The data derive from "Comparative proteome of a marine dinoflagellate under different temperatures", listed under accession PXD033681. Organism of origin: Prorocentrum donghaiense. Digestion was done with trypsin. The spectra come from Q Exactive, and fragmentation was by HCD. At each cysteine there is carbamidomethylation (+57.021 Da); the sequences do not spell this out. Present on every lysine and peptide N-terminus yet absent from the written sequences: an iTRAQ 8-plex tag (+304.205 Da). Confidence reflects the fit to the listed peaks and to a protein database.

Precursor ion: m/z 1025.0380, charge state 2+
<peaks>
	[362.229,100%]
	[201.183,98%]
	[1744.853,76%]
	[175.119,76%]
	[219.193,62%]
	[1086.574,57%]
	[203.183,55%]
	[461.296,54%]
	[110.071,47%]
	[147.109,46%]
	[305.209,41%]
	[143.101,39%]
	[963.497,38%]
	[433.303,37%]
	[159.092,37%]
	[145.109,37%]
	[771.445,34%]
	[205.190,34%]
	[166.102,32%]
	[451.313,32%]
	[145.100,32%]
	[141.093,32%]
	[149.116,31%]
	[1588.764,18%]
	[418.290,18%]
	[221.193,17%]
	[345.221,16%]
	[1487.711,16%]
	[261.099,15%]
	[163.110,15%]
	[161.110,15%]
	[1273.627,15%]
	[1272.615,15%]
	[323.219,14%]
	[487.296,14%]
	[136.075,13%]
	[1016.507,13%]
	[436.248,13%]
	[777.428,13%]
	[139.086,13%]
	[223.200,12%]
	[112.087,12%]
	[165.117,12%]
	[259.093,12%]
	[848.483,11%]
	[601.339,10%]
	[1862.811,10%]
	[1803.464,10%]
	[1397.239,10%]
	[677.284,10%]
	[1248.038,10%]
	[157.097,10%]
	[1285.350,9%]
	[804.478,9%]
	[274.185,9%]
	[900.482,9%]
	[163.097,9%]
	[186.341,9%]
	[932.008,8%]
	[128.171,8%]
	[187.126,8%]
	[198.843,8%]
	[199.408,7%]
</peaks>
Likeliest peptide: GVTSQADWEAVNAALGR
How sure: 99%
PTMs: only the fixed ones
Elemental formula: C81[13C]7H141N26[15N]O29
Monoisotopic mass: 2048.0594 Da
Precursor error: +1.0 ppm
Backbone bonds with an ion: 12 of 16
Protein match: Peridinin-chlorophyll a-binding protein (PCP, A0A2U8YM09)
Residues: 131-147
Residues the ladder does not order: S4-Q5, A10-V11, L15-G16
Marked peaks: 175.119 y1+ | 345.221 y3+ | 487.296 y5+ | 601.339 y6+ | 771.445 y8+ | 900.482 y9+ | 1086.574 y10+ | 1272.615 y12+ | 1487.711 y14+ | 1588.764 y15+ | 362.229 b1+ | 461.296 b2+ | 777.428 b5+ | 848.483 b6+ | 963.497 b7+ | 433.303 a2+ | 1016.507 precursor-NH3++ | 112.087 immonium R-NH3 | 159.092 immonium W | 305.209 tag ion | 1273.627 y12+ M+1